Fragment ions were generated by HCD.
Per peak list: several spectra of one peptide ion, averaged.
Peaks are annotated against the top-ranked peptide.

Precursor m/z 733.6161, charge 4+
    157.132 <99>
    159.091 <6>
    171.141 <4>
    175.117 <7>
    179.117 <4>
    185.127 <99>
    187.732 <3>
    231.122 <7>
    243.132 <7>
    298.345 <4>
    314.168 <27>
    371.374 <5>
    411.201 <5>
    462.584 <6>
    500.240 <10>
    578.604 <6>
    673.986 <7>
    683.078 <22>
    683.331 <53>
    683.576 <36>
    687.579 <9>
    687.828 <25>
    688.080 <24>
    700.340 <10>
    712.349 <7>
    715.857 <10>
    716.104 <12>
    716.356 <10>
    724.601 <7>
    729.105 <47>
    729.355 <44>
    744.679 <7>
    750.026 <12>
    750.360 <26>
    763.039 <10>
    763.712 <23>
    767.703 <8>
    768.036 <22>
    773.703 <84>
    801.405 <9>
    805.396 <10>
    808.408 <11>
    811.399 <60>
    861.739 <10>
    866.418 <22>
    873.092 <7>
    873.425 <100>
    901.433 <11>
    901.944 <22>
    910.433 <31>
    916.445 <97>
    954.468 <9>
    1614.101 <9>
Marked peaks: y1 175.117, y15+++ 673.986, y17+++ 750.026, y18+++ 773.703, y19+++ 811.399, y20+++ 873.425, y21+++ 916.445, y21++++ 687.579, y22++++ 715.857, b2 185.127, b3 314.168, a2 157.132, precursor-H2O++++ 729.105, precursor-NH3++++ 729.355, int. LE 243.132, int. EWLA 500.240, Imm-W 159.091, y21++++ 13C 687.828, y21++++ 13C2 688.080, y22++++ 13C 716.104, y22++++ 13C2 716.356, y17+++ 13C 750.360
Top candidate: ALEWLADIWW(+15.99)DDKKHYNPSLK(+15.99)DR - 25% or ALEWLADIW(+15.99)WDDKKHYNPSLK(+15.99)DR - 25% or ALEWLADIWWDDKKH(+15.99)YNPSLK(+15.99)DR - 15% or ALEW(+15.99)LADIWWDDKKHYNPSLK(+15.99)DR - 15%
The fragments leave the site open.